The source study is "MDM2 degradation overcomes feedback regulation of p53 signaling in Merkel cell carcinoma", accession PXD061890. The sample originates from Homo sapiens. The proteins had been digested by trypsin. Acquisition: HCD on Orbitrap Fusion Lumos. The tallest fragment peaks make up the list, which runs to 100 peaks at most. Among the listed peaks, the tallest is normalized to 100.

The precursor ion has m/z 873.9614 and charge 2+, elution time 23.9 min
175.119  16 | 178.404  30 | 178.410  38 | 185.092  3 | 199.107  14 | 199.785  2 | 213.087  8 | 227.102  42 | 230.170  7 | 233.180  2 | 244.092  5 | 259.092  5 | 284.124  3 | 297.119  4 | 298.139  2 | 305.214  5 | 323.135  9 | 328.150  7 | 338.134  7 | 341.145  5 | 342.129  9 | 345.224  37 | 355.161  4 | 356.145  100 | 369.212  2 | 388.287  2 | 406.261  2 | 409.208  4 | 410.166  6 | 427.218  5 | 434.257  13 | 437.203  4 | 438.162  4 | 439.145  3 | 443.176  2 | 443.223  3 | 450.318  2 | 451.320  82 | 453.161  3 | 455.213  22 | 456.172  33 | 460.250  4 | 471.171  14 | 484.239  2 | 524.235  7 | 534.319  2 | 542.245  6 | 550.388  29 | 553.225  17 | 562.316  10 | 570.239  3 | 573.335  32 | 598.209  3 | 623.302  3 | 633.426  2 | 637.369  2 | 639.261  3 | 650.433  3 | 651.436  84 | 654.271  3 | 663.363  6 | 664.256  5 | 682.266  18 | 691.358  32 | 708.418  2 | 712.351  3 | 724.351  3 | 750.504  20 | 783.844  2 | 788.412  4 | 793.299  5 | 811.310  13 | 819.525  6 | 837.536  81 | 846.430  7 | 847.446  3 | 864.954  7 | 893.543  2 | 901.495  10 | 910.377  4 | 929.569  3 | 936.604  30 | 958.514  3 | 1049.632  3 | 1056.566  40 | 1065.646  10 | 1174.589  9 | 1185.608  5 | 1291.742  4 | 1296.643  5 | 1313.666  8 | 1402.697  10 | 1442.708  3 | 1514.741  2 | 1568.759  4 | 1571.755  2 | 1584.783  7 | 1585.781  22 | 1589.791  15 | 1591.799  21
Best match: (tmtpro)-EQEPIGTDLDAVR, 99%
PTMs: a TMTpro tag on the N-terminus | Molecular formula: C68[13C]7H124N18[15N]2O27 | Calculated monoisotopic mass: 1745.9120 Da | Precursor error: -2.2 ppm | Backbone bonds with an ion: 10 of 12 | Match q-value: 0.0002 | Species: Homo sapiens | Measured neutral mass: 1745.908 Da
Fragment matches:
- 175.119: y1
- 305.214: cleaved tag
- 345.224: y3
- 355.161: int(QEP)
- 369.212: int(PIGT)
- 406.261: a1
- 434.257: b1
- 443.223: y4-17
- 460.250: y4
- 484.239: int(PIGTD)
- 534.319: a2
- 562.316: b2
- 573.335: y5
- 663.363: a3
- 691.358: b3
- 788.412: b4
- 846.430: y8
- 864.954: prec-18^2+
- 901.495: b5
- 958.514: b6
- 1056.566: y10
- 1174.589: b8
- 1185.608: y11
- 1296.643: y12-17
- 1313.666: y12
- 1402.697: b10